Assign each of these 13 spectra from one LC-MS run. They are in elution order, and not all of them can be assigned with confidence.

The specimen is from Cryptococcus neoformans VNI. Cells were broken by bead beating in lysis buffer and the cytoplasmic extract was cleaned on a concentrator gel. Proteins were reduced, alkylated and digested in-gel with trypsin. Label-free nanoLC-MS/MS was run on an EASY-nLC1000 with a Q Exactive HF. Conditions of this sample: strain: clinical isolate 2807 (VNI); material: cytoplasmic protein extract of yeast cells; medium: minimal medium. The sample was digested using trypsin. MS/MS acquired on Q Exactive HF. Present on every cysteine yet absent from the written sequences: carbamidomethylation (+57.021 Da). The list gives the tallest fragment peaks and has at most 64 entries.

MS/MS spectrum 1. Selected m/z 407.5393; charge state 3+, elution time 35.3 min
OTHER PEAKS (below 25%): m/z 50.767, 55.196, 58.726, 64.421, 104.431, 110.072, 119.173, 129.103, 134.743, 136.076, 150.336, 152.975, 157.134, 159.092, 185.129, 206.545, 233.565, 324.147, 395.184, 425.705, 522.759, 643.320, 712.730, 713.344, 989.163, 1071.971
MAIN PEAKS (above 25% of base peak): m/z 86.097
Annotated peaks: y7+ (713.34) | y8++ +H (425.71) | b2+ +LA (185.13) | y1-H2O+ (129.10) | a2+ (157.13) | internal-WH (324.15) | internal-AWH (395.18) | imm L/I (86.10) | imm H (110.07) | imm Y (136.08) | imm W (159.09)
Candidates:
  LAWHASGTYSK | high, 90%
PTMs: none
Monoisotopic mass: 1219.5986 Da
Precursor error: -2.0 ppm
Share of listed intensity explained: 72%
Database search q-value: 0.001
Species: Cryptococcus neoformans
Precursor neutral mass: 1219.596 Da

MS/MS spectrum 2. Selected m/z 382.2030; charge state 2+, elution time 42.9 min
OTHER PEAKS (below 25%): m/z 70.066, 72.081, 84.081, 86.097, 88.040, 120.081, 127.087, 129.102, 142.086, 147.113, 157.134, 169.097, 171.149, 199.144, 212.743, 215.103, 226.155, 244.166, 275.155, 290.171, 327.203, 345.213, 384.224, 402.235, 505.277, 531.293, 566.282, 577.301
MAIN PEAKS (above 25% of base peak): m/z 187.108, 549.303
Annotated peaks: y1+ +K (147.11) | y2+ +P (244.17) | y3+ +T (345.21) | y4+ +G (402.24) | y5+ +F (549.30) | y5++ (275.16) | b2+ +DV (215.10) | y1-H2O+ (129.10) | y2-H2O+ (226.16) | y3-H2O+ (327.20) | y4-H2O+ (384.22) | y5-H2O+ (531.29) | a1+ (88.04) | a2+ (187.11) | imm P (70.07) | imm V (72.08) | imm K-NH3 (84.08) | imm F (120.08)
Candidates:
  DVFGTPK | very high, 99%
PTMs: none
Monoisotopic mass: 762.3912 Da
Precursor error: +0.3 ppm
Share of listed intensity explained: 88%
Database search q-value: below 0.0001
Species: Cryptococcus neoformans
Precursor neutral mass: 762.391 Da

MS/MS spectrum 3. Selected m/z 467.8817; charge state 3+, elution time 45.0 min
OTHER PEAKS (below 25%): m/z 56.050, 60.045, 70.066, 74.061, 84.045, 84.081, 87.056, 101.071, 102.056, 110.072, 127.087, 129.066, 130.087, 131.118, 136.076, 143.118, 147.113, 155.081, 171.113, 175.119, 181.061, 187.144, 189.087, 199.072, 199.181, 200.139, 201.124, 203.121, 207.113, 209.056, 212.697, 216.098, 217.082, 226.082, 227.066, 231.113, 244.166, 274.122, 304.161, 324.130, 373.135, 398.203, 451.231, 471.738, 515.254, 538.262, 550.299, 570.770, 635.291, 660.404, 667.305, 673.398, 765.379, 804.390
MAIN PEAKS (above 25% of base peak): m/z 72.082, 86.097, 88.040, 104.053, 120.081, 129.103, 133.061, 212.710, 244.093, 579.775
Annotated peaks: y1+ +R (175.12) | y2+ +E (304.16) | y3+ +F (451.23) | y4+ +S (538.26) | y5+ +E (667.31) | y6++ +K (398.20) | y7++ +F (471.74) | y8++ +S (515.25) | y9++ +E (579.78) | b2+ +DQ (244.09) | b3+ +E (373.14) | y9-H2O++ (570.77) | y10-NH3++ (635.29) | b2-H2O+ (226.08) | b2-NH3+ (227.07) | a1+ (88.04) | a2+ (216.10) | imm S (60.05) | imm E-H2O (84.05) | imm K-NH3 (84.08) | imm Q (101.07) | imm E (102.06) | imm F (120.08)
Candidates:
  DQESFKESFER | very high, 99%
PTMs: none
Monoisotopic mass: 1400.6208 Da
Precursor error: +1.7 ppm
Share of listed intensity explained: 39%
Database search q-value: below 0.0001
Species: Cryptococcus neoformans
Precursor neutral mass: 1400.623 Da

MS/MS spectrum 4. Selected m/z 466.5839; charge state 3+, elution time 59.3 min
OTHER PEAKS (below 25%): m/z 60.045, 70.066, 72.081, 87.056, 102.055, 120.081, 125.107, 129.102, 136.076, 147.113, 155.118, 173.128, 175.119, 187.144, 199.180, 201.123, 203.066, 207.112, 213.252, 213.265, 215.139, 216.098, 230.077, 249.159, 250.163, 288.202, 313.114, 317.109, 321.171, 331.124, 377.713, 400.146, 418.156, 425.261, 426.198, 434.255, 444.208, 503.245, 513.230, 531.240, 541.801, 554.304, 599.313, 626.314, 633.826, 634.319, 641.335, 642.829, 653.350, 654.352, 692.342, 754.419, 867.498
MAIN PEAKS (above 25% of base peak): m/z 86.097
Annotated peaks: y1+ +R (175.12) | y2+ +L (288.20) | y3+ +H (425.26) | y4+ +E (554.30) | y5+ +S (641.34) | y5++ (321.17) | y6+ +L (754.42) | y6++ (377.71) | y7+ +L (867.50) | y7++ (434.26) | y9++ +NT (541.80) | y10++ +D (599.31) | y11++ +S (642.83) | b2+ +LS (201.12) | b5+ +DNT (531.24) | y11-H2O++ (633.83) | y11-NH3++ (634.32) | b5-H2O+ (513.23) | b6-H2O+ (626.31) | a2+ (173.13) | a5+ (503.25) | internal-TL-CO (187.14) | internal-SD (203.07) | internal-TL (215.14) | internal-NT (216.10) | internal-DN (230.08) | internal-DNT-H2O (313.11) | internal-SDN (317.11) | internal-DNT (331.12) | internal-SDNT (418.16) | internal-DNTL (444.21) | imm S (60.05) | imm L/I (86.10) | imm N (87.06) | imm E (102.06)
Candidates:
  LSDNTLLSEHLR | very high, 99%
PTMs: none
Monoisotopic mass: 1396.7310 Da
Precursor error: -0.8 ppm
Share of listed intensity explained: 86%
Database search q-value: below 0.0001
Species: Cryptococcus neoformans
Precursor neutral mass: 1396.730 Da

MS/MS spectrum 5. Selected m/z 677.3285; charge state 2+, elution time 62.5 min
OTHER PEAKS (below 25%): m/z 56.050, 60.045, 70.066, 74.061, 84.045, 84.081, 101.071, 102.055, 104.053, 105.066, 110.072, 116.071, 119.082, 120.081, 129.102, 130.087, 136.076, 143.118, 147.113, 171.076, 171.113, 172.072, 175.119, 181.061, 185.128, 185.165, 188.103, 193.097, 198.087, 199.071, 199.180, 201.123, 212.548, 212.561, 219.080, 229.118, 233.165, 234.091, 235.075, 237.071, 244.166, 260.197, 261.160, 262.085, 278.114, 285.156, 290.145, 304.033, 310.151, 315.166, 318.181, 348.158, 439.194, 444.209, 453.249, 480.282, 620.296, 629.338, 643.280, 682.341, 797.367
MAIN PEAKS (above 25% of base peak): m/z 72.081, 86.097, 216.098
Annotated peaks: y1+ +K (147.11) | y2+ +I (260.20) | y4+ +GY (480.28) | y6+ +SD (682.34) | y7+ +D (797.37) | b2+ +SQ (216.10) | b3+ +V (315.17) | b4+ +E (444.21) | y1-H2O+ (129.10) | y1-NH3+ (130.09) | b2-H2O+ (198.09) | b2-NH3+ (199.07) | a1+ (60.05) | a2+ (188.10) | internal-VE-CO (201.12) | internal-VE (229.12) | imm V (72.08) | imm E-H2O (84.05) | imm K-NH3 (84.08) | imm L/I (86.10) | imm Q (101.07) | imm E (102.06) | imm Y (136.08)
Candidates:
  SQVELDSDGYIK | very high, 99%
PTMs: none
Monoisotopic mass: 1352.6460 Da
Precursor error: -2.6 ppm
Share of listed intensity explained: 60%
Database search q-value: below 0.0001
Species: Cryptococcus neoformans
Precursor neutral mass: 1352.642 Da

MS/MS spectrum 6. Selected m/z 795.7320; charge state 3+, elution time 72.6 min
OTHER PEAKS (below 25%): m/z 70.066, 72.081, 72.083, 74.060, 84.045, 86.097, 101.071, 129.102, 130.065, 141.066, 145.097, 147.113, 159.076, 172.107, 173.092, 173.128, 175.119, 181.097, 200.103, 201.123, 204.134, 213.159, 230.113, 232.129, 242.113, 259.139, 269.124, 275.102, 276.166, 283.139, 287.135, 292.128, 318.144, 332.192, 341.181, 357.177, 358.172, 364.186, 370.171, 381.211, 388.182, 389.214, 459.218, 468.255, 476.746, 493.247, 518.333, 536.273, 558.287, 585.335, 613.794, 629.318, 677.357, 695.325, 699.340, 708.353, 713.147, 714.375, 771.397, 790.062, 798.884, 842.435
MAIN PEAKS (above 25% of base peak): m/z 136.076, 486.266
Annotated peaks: y1+ +K (147.11) | y1++ (74.06) | y2+ +G (204.13) | y3+ +Q (332.19) | y4+ +G (389.21) | y5+ +P (486.27) | y6+ +V (585.34) | y7+ +E (714.38) | y8+ +G (771.40) | y9+ +A (842.44) | y11++ +TQ (536.27) | b2+ +AT (173.09) | b11++ (629.32) | b13++ +GT (708.35) | y1-H2O+ (129.10) | y10-H2O++ (476.75) | b3-H2O+ (318.14) | b13-H2O++ (699.34) | a2+ (145.10) | parent-NH3+++ (790.06) | internal-TG-H2O (141.07) | internal-TG (159.08) | internal-QA-CO (172.11) | internal-VT-CO (173.13) | internal-QA (200.10) | internal-VT (201.12) | internal-IV (213.16) | internal-TQ (230.11) | internal-GTQ-H2O (269.12) | internal-PGQ (283.14) | internal-GTQ (287.14) | internal-AGEV (357.18) | internal-GTQA (358.17) | internal-TGTQ (388.18) | imm P (70.07) | imm V (72.08) | imm E-H2O (84.05) | imm L/I (86.10) | imm Q (101.07) | imm Y (136.08)
Candidates:
  ATYPHTSWIVTGTQAGEVPGQGK | very high, 99%
PTMs: none
Monoisotopic mass: 2384.1761 Da
Precursor error: -0.8 ppm
Share of listed intensity explained: 80%
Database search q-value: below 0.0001
Species: Cryptococcus neoformans
Precursor neutral mass: 2384.174 Da

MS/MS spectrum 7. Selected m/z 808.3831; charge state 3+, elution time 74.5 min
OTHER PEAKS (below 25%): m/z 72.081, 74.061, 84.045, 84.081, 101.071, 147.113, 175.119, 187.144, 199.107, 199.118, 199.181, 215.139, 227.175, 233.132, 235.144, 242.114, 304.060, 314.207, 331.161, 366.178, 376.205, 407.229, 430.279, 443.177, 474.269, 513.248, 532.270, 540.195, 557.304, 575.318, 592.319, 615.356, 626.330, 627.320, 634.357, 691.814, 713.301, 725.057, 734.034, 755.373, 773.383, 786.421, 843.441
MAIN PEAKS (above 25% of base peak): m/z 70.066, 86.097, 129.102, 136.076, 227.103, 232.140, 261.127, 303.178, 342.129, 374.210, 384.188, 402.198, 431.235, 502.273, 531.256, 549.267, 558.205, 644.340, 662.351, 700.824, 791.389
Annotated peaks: y1+ +R (175.12) | y2+ +G (232.14) | y3+ +A (303.18) | y4+ +Q (431.24) | y5+ +A (502.27) | y6+ +L (615.36) | y8+ +GN (786.42) | y9+ +G (843.44) | y14++ (700.82) | y14-H2O++ (691.81) | b3-NH3++ (199.12) | internal-PED (342.13) | internal-PEDT (443.18) | internal-PEDTD (558.21) | imm P (70.07) | imm V (72.08) | imm T (74.06) | imm E-H2O (84.05) | imm K-NH3 (84.08) | imm L/I (86.10) | imm Q (101.07) | imm Y (136.08)
Candidates:
  KVWM(ox)GEYLPEDTDGGNLAQAGR | high, 90%
PTMs: oxidation on M4
Monoisotopic mass: 2422.1223 Da
Precursor error: +2.1 ppm
Share of listed intensity explained: 46%
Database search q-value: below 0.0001
Species: Cryptococcus neoformans
Precursor neutral mass: 2422.127 Da

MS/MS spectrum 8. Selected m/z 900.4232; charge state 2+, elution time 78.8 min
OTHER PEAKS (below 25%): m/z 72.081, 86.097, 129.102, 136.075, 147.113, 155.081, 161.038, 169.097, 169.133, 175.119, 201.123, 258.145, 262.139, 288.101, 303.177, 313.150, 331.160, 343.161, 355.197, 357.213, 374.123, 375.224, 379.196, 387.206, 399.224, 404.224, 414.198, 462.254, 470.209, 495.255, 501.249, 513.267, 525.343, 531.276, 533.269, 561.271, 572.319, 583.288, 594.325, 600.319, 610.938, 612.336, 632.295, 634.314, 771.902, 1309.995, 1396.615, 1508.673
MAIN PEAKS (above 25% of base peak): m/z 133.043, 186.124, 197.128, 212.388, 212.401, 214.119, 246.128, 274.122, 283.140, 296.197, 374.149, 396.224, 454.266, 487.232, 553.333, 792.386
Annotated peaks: y1+ +R (175.12) | y2+ +Q (303.18) | y3+ +T (404.22) | y4+ +E (533.27) | y5+ +T (634.31) | y7+ +GT (792.39) | b2+ +NV (214.12) | b3+ +C (374.15) | b4+ +I (487.23) | b5+ +I (600.32) | b12+ (1396.62) | b4-NH3+ (470.21) | b5-NH3+ (583.29) | a2+ (186.12) | a5+ (572.32) | internal-CII (387.21) | internal-CIIN (501.25) | imm V (72.08) | imm L/I (86.10) | imm C(cam) (133.04) | imm Y (136.08)
Candidates:
  NVCIINMYGTTETQR | very high, 99%
PTMs: only the fixed ones
Monoisotopic mass: 1798.8342 Da
Precursor error: -1.3 ppm
Share of listed intensity explained: 43%
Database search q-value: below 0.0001
Species: Cryptococcus neoformans
Precursor neutral mass: 1798.832 Da
Likely also present: ATGTTVVADTGDFTSIDK, charge 2, m/z 899.94; its peaks: y1+ (147.11) | y2+ (262.14) | b4+ (331.16) | y3+ (375.22) | y4+ (462.25) | b6+ (531.28)

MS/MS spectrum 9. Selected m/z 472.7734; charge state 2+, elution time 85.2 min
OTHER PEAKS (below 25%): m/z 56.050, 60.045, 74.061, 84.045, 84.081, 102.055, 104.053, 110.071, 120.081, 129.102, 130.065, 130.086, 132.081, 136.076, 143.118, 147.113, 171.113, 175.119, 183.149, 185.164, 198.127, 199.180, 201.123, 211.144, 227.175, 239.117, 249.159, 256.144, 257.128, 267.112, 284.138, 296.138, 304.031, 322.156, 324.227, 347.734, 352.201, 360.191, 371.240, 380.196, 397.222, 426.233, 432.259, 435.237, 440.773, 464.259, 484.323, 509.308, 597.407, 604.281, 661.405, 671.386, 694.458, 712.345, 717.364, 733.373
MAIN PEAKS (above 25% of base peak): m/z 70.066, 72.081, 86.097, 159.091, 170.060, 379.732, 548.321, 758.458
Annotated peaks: y1+ +R (175.12) | y2+ +M(ox) (322.16) | y3+ +I (435.24) | y4+ +I (548.32) | y5+ +L (661.41) | y6+ +P (758.46) | y6++ (379.73) | b2+ +WP (284.14) | b3+ +L (397.22) | y3-CH4SO+ (371.24) | y4-CH4SO+ (484.32) | y5-CH4SO+ (597.41) | y6-CH4SO+ (694.46) | y6-CH4SO++ (347.73) | a2+ (256.14) | parent-CH4SO++ (440.77) | parent-NH3++ (464.26) | internal-PL-CO (183.15) | internal-LI-CO (199.18) | internal-PL (211.14) | internal-LI (227.18) | internal-PLI (324.23) | imm P (70.07) | imm L/I (86.10) | imm M (104.05) | imm W (159.09)
Candidates:
  WPLIIM(ox)R | very high, 99%
PTMs: oxidation on M6
Monoisotopic mass: 943.5313 Da
Precursor error: +1.0 ppm
Share of listed intensity explained: 58%
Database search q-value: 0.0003
Species: Cryptococcus neoformans
Precursor neutral mass: 943.532 Da

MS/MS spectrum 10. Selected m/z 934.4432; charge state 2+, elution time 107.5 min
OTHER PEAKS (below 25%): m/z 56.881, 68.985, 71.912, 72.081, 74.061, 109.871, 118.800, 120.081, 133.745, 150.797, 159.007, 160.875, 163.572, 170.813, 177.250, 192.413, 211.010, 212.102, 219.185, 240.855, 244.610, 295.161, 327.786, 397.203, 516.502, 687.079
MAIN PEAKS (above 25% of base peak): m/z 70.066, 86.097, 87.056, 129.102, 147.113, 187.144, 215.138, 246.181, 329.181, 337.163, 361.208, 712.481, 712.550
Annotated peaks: y1+ +K (147.11) | y2+ +V (246.18) | y3+ +D (361.21) | b2+ +TL (215.14) | b3+ +N (329.18) | y1-H2O+ (129.10) | a1+ (74.06) | a2+ (187.14) | internal-NP (212.10) | imm P (70.07) | imm V (72.08) | imm L/I (86.10) | imm N (87.06) | imm F (120.08)
Candidates:
  TLNPYWNENFDIDVK | high, 90%
PTMs: none
Monoisotopic mass: 1866.8788 Da
Precursor error: -3.7 ppm
Share of listed intensity explained: 59%
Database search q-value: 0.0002
Species: Cryptococcus neoformans
Precursor neutral mass: 1866.872 Da

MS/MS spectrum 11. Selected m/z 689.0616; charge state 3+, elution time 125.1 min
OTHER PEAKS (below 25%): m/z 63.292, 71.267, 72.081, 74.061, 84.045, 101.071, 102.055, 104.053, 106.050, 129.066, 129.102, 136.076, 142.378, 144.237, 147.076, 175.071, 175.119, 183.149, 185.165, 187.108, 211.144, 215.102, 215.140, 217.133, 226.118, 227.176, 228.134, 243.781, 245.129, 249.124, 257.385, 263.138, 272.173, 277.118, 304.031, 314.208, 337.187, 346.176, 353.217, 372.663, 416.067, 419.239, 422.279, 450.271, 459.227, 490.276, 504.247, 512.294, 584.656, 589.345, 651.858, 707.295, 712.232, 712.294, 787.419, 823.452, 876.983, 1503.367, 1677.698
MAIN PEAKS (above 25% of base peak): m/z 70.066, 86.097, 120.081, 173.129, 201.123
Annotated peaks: y1+ +R (175.12) | y4+ +SLH (512.29) | y7+ +GFA (787.42) | y12++ (651.86) | y17+++ (584.66) | b2+ +TV (201.12) | b3+ +L (314.21) | a1+ (74.06) | a2+ (173.13) | internal-LP-CO (183.15) | internal-LP (211.14) | internal-PPAA (337.19) | internal-PAAL (353.22) | internal-PPAAL (450.27) | imm P (70.07) | imm V (72.08) | imm L/I (86.10) | imm F (120.08)
Candidates:
  TVLPPAALPASFIGFASLHR | high, 90%
PTMs: none
Monoisotopic mass: 2064.1520 Da
Precursor error: +5.3 ppm
Share of listed intensity explained: 66%
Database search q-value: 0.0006
Species: Cryptococcus neoformans
Precursor neutral mass: 2064.163 Da

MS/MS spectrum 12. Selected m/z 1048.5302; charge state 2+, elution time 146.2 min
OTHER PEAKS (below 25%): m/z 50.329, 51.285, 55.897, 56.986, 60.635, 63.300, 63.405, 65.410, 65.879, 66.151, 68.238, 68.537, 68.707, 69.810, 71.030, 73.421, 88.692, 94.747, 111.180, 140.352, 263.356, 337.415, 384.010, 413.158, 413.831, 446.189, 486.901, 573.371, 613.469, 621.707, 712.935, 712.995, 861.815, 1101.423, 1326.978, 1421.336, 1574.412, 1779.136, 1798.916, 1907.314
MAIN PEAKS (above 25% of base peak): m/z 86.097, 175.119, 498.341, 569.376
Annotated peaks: y1+ +R (175.12) | y4+ +PLI (498.34) | y5+ +A (569.38) | b5+ (446.19) | imm L/I (86.10)
Candidates:
  STDAASMLCAGITTFAPLIR | low, 60%
Precursor neutral mass: 2095.046 Da

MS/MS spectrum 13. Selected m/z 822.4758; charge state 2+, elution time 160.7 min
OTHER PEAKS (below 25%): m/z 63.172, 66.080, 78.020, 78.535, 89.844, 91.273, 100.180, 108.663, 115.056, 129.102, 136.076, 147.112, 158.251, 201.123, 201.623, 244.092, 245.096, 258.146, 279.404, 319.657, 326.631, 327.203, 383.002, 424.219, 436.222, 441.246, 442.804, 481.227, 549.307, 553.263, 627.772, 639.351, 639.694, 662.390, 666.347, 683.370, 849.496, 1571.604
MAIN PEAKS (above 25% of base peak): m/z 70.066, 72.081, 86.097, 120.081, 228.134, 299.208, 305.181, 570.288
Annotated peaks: y1+ +K (147.11) | y3+ +SA (305.18) | y4+ +M (436.22) | y5+ +L (549.31) | y6+ +L (662.39) | b3+ +LGG (228.13) | b4+ +V (327.20) | b5+ +N (441.25) | b6+ +E (570.29) | b7+ +I (683.37) | y1-H2O+ (129.10) | y2-NH3+ (201.12) | b5-NH3+ (424.22) | b6-NH3+ (553.26) | b7-NH3+ (666.35) | a4+ (299.21) | internal-NE (244.09) | imm V (72.08) | imm L/I (86.10)
Candidates:
  LGGVNEILSVLLMSAK | very high, 99%
PTMs: none
Monoisotopic mass: 1642.9328 Da
Precursor error: +2.6 ppm
Share of listed intensity explained: 62%
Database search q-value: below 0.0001
Species: Cryptococcus neoformans
Precursor neutral mass: 1642.937 Da